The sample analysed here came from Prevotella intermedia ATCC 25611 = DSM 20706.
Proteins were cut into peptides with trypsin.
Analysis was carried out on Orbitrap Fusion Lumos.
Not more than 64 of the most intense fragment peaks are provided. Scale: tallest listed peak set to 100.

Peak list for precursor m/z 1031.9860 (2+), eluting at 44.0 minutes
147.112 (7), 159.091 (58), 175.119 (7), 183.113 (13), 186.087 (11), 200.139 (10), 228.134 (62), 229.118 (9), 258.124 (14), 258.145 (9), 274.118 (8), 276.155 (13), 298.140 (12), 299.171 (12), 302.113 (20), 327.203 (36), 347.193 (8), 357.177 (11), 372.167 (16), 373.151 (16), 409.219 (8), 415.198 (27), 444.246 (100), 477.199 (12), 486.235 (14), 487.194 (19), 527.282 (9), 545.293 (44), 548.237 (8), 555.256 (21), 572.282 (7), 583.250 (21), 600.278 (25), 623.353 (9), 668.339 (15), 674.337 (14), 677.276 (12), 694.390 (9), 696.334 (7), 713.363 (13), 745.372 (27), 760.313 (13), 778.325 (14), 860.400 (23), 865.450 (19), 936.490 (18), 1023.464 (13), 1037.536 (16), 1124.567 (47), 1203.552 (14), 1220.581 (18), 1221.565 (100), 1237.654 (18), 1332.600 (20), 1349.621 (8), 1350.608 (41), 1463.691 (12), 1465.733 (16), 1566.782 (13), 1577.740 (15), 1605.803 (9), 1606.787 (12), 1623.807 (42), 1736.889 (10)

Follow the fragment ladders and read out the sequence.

Precursor m/z 1031.9860, charge 2+, neutral mass 2061.957 Da.

Start at 19.018 (water plus a proton) and follow the y series from the C-terminus:
y1 147.112: +128.094 = K
y2 276.155: +129.043 = E
y3 347.193: +71.038 = A
y4 444.246: +97.053 = P
y5 545.293: +101.047 = T
y6 674.337: +129.044 = E
y7 745.372: +71.035 = A
y8 860.400: +115.028 = perhaps D
y9 1023.464: +163.064 = Y
y11 1221.565: +198.101 = possibly P + T
y12 1350.608: +129.043 = E
y13 1463.691: +113.083 = L/I
y14 1577.740: +114.049 = N
Taking the last y ion from MH+ leaves 485.22 = a gap (residues unknown)

b series, reading in from the N-terminus, initial value a proton (1.007):
b2 229.118: +228.111 = possibly D + L/I, or E + V, or M + P
b3 415.198: +186.080 = W
b4 486.235: +71.037 = A
b5 600.278: +114.043 = N
b6 713.363: +113.085 = L/I

Result: (228.111 Da)WANLE(198.101 Da)Y(115.028 Da)AETPAEK, incomplete where a mass is shown. L = Leu or Ile.

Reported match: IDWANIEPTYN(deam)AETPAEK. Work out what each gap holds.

Gap 228.111 -> ID (228.111)
Gap 198.101 -> PT (198.100)
Gap 115.028 -> N(deam) (115.027)
Its calculated mass is 2061.953 Da, and the precursor gives 2061.957.

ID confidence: 99%
Peak annotations:
| m/z | ion |
|---|---|
| 147.112 | y1 +K |
| 276.155 | y2 +E |
| 347.193 | y3 +A |
| 444.246 | y4 +P |
| 545.293 | y5 +T |
| 674.337 | y6 +E |
| 745.372 | y7 +A |
| 860.400 | y8 +N(deam) |
| 1023.464 | y9 +Y |
| 1221.565 | y11 +PT |
| 1350.608 | y12 +E |
| 1463.691 | y13 +I |
| 1577.740 | y14 +N |
| 229.118 | b2 +ID |
| 415.198 | b3 +W |
| 486.235 | b4 +A |
| 600.278 | b5 +N |
| 713.363 | b6 +I |
| 258.145 | y2-18 |
| 527.282 | y5-18 |
| 1332.600 | y12-18 |
| 583.250 | b5-17 |
| 696.334 | b6-17 |
| 572.282 | a5 |
| 186.087 | int. AN |
| 200.139 | int. NI-28 |
| 228.134 | int. NI |
| 258.124 | int. WA |
| 274.118 | int. DW-28 |
| 298.140 | int. PAE |
| 299.171 | int. ANI |
| 302.113 | int. DW |
| 357.177 | int. NIE |
| 372.167 | int. WAN |
| 373.151 | int. DWA |
| 477.199 | int. PTYN(deam) |
| 487.194 | int. DWAN |
| 548.237 | int. PTYN(deam)A |
| 677.276 | int. PTYN(deam)AE |
| 159.091 | immonium W |